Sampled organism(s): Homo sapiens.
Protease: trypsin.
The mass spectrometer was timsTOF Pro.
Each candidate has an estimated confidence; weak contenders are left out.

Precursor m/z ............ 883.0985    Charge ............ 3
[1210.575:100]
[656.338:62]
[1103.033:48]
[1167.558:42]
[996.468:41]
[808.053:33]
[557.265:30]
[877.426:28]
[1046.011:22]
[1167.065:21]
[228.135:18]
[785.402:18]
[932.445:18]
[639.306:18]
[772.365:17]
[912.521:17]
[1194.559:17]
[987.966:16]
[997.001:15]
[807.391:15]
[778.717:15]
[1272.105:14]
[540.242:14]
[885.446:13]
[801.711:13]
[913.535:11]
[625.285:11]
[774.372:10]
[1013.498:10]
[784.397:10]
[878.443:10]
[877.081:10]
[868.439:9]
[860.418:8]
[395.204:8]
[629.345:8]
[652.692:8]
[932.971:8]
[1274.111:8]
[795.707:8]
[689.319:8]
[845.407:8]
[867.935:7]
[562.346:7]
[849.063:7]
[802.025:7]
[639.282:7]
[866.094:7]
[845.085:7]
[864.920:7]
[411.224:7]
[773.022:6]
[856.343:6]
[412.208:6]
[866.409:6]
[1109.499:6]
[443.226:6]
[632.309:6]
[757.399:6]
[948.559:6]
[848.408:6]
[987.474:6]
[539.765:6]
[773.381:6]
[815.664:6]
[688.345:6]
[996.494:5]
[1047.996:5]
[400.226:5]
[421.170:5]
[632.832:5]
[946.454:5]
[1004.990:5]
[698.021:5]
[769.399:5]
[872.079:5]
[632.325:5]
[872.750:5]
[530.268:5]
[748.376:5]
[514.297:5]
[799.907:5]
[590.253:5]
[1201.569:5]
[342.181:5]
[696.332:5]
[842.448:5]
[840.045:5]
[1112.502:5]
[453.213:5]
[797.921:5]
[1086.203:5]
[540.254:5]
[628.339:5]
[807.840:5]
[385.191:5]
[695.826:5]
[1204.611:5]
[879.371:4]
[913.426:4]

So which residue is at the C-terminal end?
That is arginine (R).

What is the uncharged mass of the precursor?
Result 2646.274 Da; calc: (m/z − 1.00728) × 3.

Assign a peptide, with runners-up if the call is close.
1) NLSQNVQEDDLQHLQLFTEYGR (confidence 0.99)

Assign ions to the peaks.
1210.58 [y20(2+)], 656.34 [b6], 1103.03 [y18(2+)], 1167.56 [y19(2+) isotope], 996.47 [y16(2+)], 557.27 [b5], 877.43 [prec-NH3(3+)], 1046.01 [y17(2+)], 1167.07 [y19(2+)], 228.14 [b2], 932.45 [y15(2+)], 639.31 [b6-NH3], 772.37 [y6], 987.97 [y16-NH3(2+)], 807.39 [y20(3+)], 540.24 [b5-NH3], 885.45 [y7], 625.29 [y5], 1013.50 [y8], 784.40 [b7], 877.08 [prec-H2O(3+)], 868.44 [y14(2+) isotope], 395.20 [y3], 867.94 [y14(2+)], 845.09 [y21(3+)], 443.23 [b4], 987.47 [y16-H2O(2+)], 632.83 [y10(2+) isotope], 632.33 [y10(2+)], 1201.57 [y20-H2O(2+)], 628.34 [a6], 913.43 [b8]